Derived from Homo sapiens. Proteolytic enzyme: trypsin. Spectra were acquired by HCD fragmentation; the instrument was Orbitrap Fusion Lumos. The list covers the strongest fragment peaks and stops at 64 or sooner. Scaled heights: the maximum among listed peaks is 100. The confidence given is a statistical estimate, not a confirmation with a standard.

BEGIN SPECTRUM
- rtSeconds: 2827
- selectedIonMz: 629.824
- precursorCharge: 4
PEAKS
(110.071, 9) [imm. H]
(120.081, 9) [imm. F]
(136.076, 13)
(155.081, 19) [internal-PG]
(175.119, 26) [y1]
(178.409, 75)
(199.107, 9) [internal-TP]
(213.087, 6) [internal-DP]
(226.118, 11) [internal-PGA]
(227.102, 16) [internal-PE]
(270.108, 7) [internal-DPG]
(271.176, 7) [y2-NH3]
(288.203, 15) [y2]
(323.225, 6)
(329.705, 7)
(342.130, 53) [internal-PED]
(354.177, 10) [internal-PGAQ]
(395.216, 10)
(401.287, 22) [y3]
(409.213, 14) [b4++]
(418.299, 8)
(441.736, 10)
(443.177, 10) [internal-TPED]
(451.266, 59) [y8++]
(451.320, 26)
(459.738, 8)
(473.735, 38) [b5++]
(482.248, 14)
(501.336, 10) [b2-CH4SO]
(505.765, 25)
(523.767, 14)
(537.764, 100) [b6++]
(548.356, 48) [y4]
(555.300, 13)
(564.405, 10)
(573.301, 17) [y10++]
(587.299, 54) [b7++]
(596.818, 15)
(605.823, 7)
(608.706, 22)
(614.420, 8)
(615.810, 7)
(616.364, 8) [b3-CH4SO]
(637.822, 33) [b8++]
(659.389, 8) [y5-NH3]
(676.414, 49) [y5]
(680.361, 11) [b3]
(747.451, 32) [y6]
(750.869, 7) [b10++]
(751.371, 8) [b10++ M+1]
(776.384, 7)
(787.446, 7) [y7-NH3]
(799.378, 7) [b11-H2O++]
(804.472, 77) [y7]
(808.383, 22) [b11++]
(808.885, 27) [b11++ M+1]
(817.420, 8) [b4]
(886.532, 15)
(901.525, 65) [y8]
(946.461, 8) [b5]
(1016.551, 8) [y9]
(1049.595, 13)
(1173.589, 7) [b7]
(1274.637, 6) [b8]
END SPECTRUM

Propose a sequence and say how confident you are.
[TMTpro]-M[Oxidation]LDHEQVTPEDPGAQFLIR (secure, 98%)